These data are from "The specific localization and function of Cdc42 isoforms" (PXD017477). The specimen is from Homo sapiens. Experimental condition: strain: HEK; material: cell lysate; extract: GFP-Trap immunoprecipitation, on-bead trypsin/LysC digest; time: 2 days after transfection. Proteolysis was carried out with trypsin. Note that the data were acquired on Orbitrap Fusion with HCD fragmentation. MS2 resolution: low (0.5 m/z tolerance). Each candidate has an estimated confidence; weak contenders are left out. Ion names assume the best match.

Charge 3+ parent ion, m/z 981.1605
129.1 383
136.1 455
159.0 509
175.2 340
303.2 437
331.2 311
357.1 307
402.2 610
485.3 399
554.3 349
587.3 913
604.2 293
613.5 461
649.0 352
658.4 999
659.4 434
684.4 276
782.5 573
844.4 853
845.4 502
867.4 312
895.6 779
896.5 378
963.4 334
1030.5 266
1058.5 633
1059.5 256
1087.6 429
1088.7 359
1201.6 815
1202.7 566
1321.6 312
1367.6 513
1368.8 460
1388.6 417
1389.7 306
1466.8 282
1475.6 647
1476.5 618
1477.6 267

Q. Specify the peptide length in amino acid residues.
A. The peptide is 27 residues long.

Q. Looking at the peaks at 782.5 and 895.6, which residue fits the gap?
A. A difference of 113.1 is observed; it matches leucine or isoleucine (L/I), residue mass 113.1.

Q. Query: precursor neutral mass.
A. M = (m/z − 1.00728) × 3 = 2940.460 Da.

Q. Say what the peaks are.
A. 175.2 (y1), 303.2 (y2), 402.2 (y3), 587.3 (y5), 658.4 (y6), 844.4 (y7), 1030.5 (y8), 1087.6 (y9), 1388.6 (y12), 1475.6 (y13), 554.3 (b5), 782.5 (b7), 895.6 (b8), 613.5 (b11(2+)), 649.0 (b12(2+)), 1367.6 (b13), 684.4 (b13(2+)), 1466.8 (b14), 604.2 (b11-H2O(2+)), 129.1 (a1), 159.0 (imm W), 659.4 (y6 isotope), 845.4 (y7 isotope), 896.5 (b8 isotope), 1088.7 (y9 isotope), 1368.8 (b13 isotope), 1389.7 (y12 isotope), 1476.5 (y13 isotope)

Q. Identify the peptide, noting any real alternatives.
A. RGQLVEVLSQDAAVSGDEGWWAGQVQR
How sure: almost certain, 99%

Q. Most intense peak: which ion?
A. Ion y6 is the peak at m/z 658.4: the last 6 residues (AGQVQR), charge 1+.

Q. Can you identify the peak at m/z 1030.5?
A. m/z 1030.5 = y8; the last 8 residues (WWAGQVQR), charge 1+.

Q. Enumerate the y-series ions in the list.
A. y1, y2, y3, y5, y6, y7, y8, y9, y12 and y13.